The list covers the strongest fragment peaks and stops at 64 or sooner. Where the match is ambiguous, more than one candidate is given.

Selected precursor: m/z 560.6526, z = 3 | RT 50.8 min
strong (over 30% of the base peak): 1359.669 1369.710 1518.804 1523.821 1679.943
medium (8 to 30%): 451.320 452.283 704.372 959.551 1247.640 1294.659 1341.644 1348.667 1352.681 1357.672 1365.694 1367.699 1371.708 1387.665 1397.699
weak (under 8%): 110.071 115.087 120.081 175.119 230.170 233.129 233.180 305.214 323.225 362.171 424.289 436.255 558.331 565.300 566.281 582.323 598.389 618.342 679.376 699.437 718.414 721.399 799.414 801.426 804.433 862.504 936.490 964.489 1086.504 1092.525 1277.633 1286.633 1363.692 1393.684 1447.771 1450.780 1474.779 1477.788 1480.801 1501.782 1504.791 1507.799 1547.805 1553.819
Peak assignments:
451.32: y1
598.39: y2
699.44: y3
862.50: y4
959.55: y5
558.33: y6++
436.26: b1
565.30: b2
721.40: b3
704.37: b3-NH3
801.43: b4-NH3
964.49: b5-NH3
1679.94: prec
120.08: immonium F
305.21: intact tag
Peptide: [+304.2071]-MERPYTFK[+304.2071]
Certainty: 90%
Theoretical neutral mass: 1678.9362 Da
Precursor error: -0.1 ppm
Backbone bonds with an ion: 7 of 7
Order not fixed by the main ion series: none

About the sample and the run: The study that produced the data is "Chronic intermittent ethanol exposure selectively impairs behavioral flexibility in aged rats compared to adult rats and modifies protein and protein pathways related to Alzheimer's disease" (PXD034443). Organism: Rattus norvegicus. Conditions of this sample: material: hippocampus; time: young adult (8 weeks old at start); tmt mix: ethanol gavage and water gavage rats; fraction: 12. The sample was digested using trypsin. The peptides were measured on Q Exactive HF.